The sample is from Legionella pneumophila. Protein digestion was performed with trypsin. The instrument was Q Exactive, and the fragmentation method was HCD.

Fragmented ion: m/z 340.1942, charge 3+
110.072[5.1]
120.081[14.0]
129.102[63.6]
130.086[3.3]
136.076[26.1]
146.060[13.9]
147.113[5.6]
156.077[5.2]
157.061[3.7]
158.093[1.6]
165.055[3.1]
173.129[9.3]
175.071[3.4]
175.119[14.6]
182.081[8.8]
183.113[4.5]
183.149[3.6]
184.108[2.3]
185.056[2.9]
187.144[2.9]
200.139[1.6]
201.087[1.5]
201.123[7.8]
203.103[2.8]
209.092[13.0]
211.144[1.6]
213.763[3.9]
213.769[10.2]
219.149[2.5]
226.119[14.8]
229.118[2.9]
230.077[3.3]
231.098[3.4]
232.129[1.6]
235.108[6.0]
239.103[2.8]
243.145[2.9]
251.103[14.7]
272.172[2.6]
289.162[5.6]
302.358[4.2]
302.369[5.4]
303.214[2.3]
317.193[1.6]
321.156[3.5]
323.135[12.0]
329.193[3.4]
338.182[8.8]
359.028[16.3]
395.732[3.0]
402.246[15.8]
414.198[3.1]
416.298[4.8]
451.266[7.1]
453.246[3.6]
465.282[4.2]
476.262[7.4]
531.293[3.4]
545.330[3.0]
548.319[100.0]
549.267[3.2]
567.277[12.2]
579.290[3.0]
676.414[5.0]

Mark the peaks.
y1 175.119, y2 338.182, y3 451.266, y4 548.319, y5 676.414, y6^2+ 395.732, y7^2+ 453.246, b2 229.118, y1-17 158.093, y2-17 321.156, y4-17 531.293, a2 201.123, Y immonium 136.076

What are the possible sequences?
LDNKPIYR
Assignment confidence: 99%
Close rivals: n/a